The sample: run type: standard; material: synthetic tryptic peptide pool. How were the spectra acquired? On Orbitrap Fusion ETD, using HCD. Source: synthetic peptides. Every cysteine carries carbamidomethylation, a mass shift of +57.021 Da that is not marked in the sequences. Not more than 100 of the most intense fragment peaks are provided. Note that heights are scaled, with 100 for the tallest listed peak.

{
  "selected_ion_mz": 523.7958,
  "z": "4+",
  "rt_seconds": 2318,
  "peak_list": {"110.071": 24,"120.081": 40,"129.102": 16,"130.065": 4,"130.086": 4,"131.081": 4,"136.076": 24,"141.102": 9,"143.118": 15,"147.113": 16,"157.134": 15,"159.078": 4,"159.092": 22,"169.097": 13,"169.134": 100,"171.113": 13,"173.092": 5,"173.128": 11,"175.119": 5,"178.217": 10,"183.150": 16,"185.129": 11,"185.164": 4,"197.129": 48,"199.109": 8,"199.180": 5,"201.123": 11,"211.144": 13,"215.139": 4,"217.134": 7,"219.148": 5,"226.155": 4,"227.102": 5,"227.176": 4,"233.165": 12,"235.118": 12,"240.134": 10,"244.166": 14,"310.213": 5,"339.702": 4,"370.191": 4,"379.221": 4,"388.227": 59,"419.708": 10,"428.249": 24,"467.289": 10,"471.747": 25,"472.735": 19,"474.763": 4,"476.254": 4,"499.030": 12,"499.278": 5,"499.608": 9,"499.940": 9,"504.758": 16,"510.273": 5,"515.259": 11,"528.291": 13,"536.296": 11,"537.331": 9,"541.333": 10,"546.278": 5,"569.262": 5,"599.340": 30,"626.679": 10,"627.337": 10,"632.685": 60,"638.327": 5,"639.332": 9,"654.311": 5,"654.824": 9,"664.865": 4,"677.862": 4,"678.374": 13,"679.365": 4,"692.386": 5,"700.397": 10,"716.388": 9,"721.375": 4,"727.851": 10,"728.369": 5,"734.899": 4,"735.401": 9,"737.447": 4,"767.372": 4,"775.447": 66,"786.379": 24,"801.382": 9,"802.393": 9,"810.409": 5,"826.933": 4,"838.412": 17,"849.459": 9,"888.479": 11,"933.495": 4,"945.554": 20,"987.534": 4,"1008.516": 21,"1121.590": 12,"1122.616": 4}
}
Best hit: PVPTSHSGSLALGLPHLPSPK
Reliability: 0.98
Formula: C95H154N26O27; Matched intensity: 38%; Cleavages seen: 9 of 20; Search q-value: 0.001; Termini: one end was not made by the enzyme; Residues the ladder does not order: P1-V2, P3-T4, S5-L12, G13-L14, P18-S19
Matched peaks: 110.07 Imm-H; 129.10 y1-H2O; 130.09 y1-NH3; 147.11 y1; 169.13 a2; 197.13 b2; 226.16 y2-H2O; 244.17 y2; 339.70 y6^2+; 379.22 y7-H2O^2+; 388.23 y7^2+; 428.25 y4; 474.76 y19^4+; 541.33 y5; 632.69 y19^3+; 775.45 y7; 849.46 y17^2+; 945.55 y9